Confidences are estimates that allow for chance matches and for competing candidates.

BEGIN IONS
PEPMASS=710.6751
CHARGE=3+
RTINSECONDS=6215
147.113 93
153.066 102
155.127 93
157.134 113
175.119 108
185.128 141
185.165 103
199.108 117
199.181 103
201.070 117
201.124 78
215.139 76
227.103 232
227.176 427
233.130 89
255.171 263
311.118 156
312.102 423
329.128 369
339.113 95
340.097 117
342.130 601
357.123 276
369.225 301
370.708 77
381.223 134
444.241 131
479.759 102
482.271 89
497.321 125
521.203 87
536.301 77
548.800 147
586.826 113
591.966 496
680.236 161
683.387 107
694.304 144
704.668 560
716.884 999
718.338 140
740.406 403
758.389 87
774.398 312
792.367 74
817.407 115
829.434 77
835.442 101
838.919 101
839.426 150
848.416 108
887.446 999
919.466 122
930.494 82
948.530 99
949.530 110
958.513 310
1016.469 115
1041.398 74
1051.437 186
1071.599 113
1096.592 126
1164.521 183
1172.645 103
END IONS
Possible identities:
  QC[+125.0477]PEDPYTLAFGGEKPPR - near certain
Formula: C95H140N24O30S; Monoisotopic mass: 2128.9888 Da; Mass error: +6.9 ppm; Matched intensity: 65%; Bonds covered: 13 of 17; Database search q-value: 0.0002; Measured neutral mass: 2129.003 Da; Order taken from the database: Q1-C2, P6-Y7, G13-E14
Fragment ions: internal-LA-CO 157.134 | y1 175.119 | internal-LA 185.128 | internal-PE-CO 199.108 | internal-TL 215.139 | internal-PE 227.103 | a2 329.128 | b2-H2O 339.113 | b2-NH3 340.097 | internal-PED 342.130 | b2 357.123 | y3 369.225 | y7²⁺ 370.708 | y8²⁺ 444.241 | y9²⁺ 479.759 | y4 497.321 | y10²⁺ 536.301 | y11²⁺ 586.826 | y16³⁺ 591.966 | b5-H2O 680.236 | y6 683.387 | prec-H2O³⁺ 704.668 | y13²⁺ 716.884 | y7 740.406 | y14²⁺ 774.398 | y15²⁺ 838.919 | y15²⁺ 13C 839.426 | y16²⁺ 887.446 | y9 958.513 | b8-H2O 1041.398 | y10 1071.599 | y11 1172.645

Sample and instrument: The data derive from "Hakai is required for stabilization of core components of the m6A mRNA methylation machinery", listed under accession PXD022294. Taxon: Drosophila melanogaster. Recorded for this sample: strain: S2R+; material: cells; silac mix: Hakai knockdown (heavy) vs lacZ control knockdown (light), forward. The digestion used trypsin. Acquisition: HCD on Q Exactive Plus.